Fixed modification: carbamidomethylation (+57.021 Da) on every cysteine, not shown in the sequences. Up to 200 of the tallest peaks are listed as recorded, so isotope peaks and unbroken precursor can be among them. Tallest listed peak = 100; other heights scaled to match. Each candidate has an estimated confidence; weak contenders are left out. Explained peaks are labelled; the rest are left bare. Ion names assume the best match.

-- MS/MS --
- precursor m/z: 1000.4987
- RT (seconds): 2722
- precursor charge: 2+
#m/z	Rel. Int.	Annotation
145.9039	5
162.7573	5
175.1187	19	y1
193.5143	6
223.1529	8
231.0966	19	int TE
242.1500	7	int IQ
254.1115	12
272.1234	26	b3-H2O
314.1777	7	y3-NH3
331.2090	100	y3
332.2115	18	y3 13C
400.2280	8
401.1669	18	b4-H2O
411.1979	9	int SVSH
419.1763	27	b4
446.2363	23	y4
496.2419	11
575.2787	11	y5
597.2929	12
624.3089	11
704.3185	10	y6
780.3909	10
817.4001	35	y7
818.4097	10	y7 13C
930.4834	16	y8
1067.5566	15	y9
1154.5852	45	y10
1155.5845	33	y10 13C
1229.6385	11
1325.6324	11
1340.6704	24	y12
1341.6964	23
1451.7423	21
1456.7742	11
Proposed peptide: STTEIQSVSHIIEEN[Deamidated]GVR
Posterior probability: 99%
PTMs: deamidation on N15 | Formula: C83H138N24O33 | Share of listed intensity explained: 74% | Bond coverage: 11 of 17 | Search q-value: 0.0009 | Protein match: Septin spn2 (MMYC01_206316, A0A175W273) | Species: Madurella mycetomatis | Measured neutral mass: 1998.983 Da | Residues the ladder does not order: S1-E4, I5-Q6, S7-V8, G16-V17

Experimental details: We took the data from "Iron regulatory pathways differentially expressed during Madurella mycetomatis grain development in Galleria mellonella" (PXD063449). organism=Madurella mycetomatis. Experimental condition: strain: MM55; material: mycelia; treatment: iron limitation; time: 7 days; medium: iron-deplete yeast nitrogen base with glucose and glutamine, pH 6.5; extract: SDS lysate, FASP tryptic digest. The digestion used trypsin. For these measurements the instrument was Q Exactive and fragmentation was done by HCD.